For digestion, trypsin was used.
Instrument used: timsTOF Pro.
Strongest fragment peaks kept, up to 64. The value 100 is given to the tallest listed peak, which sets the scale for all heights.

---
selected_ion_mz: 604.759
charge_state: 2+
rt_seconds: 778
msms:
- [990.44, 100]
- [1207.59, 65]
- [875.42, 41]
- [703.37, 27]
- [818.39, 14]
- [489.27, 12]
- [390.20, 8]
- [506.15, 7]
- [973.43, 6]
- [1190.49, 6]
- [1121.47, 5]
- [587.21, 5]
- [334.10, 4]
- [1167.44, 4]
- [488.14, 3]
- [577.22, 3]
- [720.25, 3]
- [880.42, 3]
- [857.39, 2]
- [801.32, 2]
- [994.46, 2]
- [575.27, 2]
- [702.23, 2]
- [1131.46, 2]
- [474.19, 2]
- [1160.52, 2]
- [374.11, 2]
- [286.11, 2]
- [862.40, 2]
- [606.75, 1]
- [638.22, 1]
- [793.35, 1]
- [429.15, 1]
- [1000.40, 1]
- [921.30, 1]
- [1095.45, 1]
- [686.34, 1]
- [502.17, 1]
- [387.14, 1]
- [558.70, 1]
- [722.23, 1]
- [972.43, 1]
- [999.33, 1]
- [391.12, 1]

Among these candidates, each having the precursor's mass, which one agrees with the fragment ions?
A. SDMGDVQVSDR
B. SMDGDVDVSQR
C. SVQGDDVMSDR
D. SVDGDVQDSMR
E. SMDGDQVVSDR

SMDGDVDVSQR, candidate B. A count of matched b and y ions gives 6 for A, 10 for B, 1 for C, 2 for D and 7 for E.

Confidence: very high, 99%
Peak assignments: 990.44 y9 | 875.42 y8 | 703.37 y6 | 818.39 y7 | 489.27 y4 | 390.20 y3 | 506.15 b5 | 973.43 y9-NH3 | 1121.47 y10 | 587.21 b6-H2O | 334.10 b3 | 488.14 b5-H2O | 720.25 b7 | 857.39 y8-H2O | 702.23 b7-H2O | 686.34 y6-NH3 | 972.43 y9-H2O | 391.12 b4